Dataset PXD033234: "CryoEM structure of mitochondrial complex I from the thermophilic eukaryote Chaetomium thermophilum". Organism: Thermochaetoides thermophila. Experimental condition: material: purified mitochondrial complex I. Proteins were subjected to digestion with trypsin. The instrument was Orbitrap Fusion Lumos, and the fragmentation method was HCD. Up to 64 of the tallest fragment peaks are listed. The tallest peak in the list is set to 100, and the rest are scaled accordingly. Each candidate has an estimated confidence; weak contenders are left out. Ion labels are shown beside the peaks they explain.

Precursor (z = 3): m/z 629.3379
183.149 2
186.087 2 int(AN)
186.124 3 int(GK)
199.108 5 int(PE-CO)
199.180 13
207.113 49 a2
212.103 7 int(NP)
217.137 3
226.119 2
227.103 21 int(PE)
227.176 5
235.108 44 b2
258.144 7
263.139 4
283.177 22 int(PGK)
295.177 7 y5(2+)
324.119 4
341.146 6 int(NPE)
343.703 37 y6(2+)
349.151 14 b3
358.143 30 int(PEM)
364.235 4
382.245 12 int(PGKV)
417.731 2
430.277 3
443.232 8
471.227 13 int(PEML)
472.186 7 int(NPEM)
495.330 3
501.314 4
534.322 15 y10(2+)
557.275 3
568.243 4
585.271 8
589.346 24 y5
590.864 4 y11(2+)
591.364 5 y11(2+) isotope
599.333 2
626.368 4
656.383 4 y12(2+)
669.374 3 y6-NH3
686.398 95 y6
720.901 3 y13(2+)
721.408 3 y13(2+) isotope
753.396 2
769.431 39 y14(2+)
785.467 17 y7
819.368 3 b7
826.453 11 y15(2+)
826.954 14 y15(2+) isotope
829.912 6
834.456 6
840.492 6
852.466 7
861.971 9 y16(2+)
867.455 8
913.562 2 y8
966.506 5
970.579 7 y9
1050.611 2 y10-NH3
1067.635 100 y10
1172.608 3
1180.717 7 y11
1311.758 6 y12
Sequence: YANPEMLPGKVPPFIGR
Confidence in the match: 0.99
Alternatives: -
Monoisotopic mass: 1884.9920 Da
Mass error: -0.1 ppm
Protein match: Uncharacterized protein (CTHT_0029880, G0S8H3)
Residues: 446-462
Organism: Chaetomium thermophilum
Observed mass: 1884.992 Da
Order not fixed by the main ion series: P13-R17